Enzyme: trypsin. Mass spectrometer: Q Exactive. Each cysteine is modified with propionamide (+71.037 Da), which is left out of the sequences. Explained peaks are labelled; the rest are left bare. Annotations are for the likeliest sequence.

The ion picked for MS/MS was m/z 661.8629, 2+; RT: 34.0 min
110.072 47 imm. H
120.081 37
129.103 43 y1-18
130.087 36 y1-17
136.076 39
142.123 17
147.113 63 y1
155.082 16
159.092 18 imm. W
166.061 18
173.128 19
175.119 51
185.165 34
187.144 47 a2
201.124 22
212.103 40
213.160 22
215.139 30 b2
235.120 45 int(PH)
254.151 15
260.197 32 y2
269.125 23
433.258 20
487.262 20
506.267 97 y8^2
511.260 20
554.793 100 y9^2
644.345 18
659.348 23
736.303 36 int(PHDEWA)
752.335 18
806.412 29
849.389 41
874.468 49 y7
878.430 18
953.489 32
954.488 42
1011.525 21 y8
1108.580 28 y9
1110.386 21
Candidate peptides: {"ITPHDEWALIK": "firm"}
PTMs: none
Monoisotopic mass: 1321.7030 Da
Explained intensity: 51%
Backbone bonds with an ion: 5 of 10
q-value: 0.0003
Order not shown by the fragments: I1-T2, D5-L9